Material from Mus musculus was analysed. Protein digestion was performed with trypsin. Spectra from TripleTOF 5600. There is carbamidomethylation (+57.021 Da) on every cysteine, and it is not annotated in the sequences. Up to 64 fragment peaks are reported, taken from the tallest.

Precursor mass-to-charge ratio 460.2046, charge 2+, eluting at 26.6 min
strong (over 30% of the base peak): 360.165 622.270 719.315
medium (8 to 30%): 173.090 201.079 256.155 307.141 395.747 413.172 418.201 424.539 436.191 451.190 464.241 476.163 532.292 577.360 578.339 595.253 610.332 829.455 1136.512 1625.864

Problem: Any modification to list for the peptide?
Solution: No, nothing to report.

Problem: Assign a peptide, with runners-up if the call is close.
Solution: {"EAPWECK": "99%"}

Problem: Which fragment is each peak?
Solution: 173.09 a2, 307.14 y2, 360.17 y5++, 436.19 y3, 451.19 precursor-H2O++, 476.16 WEC internal, 595.25 b5-H2O, 622.27 y4, 719.32 y5

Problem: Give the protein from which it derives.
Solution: ATP-binding cassette sub-family C member 4 (Abcc4, E9Q236), residues 1022 to 1028.